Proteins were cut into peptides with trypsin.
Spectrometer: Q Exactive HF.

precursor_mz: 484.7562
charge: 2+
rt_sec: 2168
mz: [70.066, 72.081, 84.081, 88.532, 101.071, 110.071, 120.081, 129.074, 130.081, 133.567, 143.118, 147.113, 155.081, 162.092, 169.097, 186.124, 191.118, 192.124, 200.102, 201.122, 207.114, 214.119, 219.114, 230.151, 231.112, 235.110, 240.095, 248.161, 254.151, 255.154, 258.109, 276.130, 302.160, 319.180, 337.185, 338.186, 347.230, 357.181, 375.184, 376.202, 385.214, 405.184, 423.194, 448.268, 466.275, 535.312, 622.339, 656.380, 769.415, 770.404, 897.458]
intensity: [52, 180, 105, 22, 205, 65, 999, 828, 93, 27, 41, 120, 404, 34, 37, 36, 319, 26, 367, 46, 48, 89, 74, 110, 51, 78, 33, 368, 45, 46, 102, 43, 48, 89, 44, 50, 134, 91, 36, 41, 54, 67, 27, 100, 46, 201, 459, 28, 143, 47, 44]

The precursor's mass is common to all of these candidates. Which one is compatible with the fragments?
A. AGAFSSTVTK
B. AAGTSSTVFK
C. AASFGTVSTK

A: AGAFSSTVTK. b and y ion matches: 10 for A, 5 for B and 4 for C.

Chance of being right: 0.99
Ions assigned:
immonium V 72.081
immonium K-NH3 84.081
a2 101.071
immonium F 120.081
y1 147.113
int. AF-CO 191.118
b3 200.102
int. TV 201.122
int. FS-CO 207.114
int. AF 219.114
y2-H2O 230.151
int. FS 235.110
y2 248.161
y3 347.230
y7-H2O++ 376.202
y7++ 385.214
y4 448.268
y5 535.312
y6 622.339
y7 769.415
y9 897.458